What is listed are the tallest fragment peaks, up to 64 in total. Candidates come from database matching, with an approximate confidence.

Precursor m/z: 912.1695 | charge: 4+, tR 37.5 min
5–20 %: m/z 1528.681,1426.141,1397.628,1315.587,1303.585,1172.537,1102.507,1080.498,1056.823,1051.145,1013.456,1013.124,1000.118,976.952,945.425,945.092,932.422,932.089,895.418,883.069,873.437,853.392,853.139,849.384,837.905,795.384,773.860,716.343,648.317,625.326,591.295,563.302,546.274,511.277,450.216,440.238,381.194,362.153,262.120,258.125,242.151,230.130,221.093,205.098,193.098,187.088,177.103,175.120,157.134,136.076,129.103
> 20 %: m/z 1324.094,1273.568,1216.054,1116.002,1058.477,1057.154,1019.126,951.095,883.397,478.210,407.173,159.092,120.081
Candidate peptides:
#1 GYWALGFGFTDSLDYYDKDKGGSGGDTFNAHQR - 99%
Modifications: none | Elemental formula: C164H225N43O53 | Calculated monoisotopic mass: 3644.6233 Da | Mass error: +7.0 ppm | Share of listed intensity explained: 89% | Bonds covered: 24 of 32 | Source protein: Outer membrane porin (DVU_0797, Q72DY2) | Residues: 30-62
Matched peaks: 120.081: imm F; 136.076: imm Y; 159.092: imm W; 175.120: y1; 177.103: int(GF-CO); 193.098: a2; 205.098: int(GF); 221.093: b2; 230.130: int(WA-CO); 242.151: int(ALG); 258.125: int(WA); 262.120: int(FN); 407.173: b3; 440.238: y3; 450.216: a4; 478.210: b4; 511.277: y4; 563.302: a5; 591.295: b5; 648.317: b6; 716.343: y14^2; 773.860: y15^2; 795.384: b7; 837.905: y16^2; 849.384: y23^3; 873.437: y7; 883.069: y24^3; 883.397: y24^3+i; 895.418: y17^2; 932.089: y25^3; 932.422: y25^3+i; 951.095: y26^3; 976.952: y18^2; 1000.118: y27^3; 1019.126: y28^3; 1056.823: y29^3; 1057.154: y29^3+i; 1058.477: y19^2; 1080.498: y30^3; 1102.507: y10; 1116.002: y20^2; 1172.537: y21^2; 1216.054: y22^2; 1273.568: y23^2; 1303.585: y13; 1315.587: y24-NH3^2; 1324.094: y24^2; 1397.628: y25^2; 1426.141: y26^2

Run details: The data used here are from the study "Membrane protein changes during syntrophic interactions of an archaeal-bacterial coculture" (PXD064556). The study's record names Nitratidesulfovibrio vulgaris str. Hildenborough and Methanococcus maripaludis S2. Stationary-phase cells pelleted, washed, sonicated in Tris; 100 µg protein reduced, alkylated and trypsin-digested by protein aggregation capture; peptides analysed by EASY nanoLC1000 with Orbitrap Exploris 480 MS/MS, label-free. Sample details: material: whole cells; medium: CCMA medium, anaerobic, 37 °C; time: stationary phase. Protease for the digest: trypsin. For these measurements the instrument was Orbitrap Exploris 480 and fragmentation was done by HCD.